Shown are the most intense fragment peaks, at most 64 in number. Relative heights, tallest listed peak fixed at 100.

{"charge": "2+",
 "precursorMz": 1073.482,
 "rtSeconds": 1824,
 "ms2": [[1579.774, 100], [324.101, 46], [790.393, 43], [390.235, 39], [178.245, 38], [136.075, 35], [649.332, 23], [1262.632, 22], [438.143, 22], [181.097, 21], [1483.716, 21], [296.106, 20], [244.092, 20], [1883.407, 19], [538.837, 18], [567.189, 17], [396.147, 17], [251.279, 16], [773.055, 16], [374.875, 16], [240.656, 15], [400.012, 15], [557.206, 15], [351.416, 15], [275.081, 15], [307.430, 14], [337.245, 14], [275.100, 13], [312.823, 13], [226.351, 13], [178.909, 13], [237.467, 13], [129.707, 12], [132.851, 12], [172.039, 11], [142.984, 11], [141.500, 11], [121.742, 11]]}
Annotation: 390.235 y(4), 649.332 y(6) +C[Carbamidomethyl]V, 1262.632 y(11), 1579.774 y(14) +PGY, 790.393 y(14)++, 324.101 b(2) +YC[Carbamidomethyl], 438.143 b(3) +N, 567.189 b(4) +E, 296.106 a(2), 244.092 int NE, 275.081 int C[Carbamidomethyl]N, 136.075 immonium Y
Putative peptide: YC[Carbamidomethyl]NEPGYNEEKLC[Carbamidomethyl]VGSVK [good]
Modified residues: carbamidomethylation on C2 and carbamidomethylation on C13
Calculated mass: 2144.9507 Da
Explained intensity: 50%
Bond coverage: 6 of 17
Measured neutral mass: 2144.949 Da

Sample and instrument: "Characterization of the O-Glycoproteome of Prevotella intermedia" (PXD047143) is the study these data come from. Sample organism: Prevotella intermedia ATCC 25611 = DSM 20706. Sample conditions: strain: ATCC 25611. For digestion, trypsin was used. For these measurements the instrument was Orbitrap Fusion Lumos.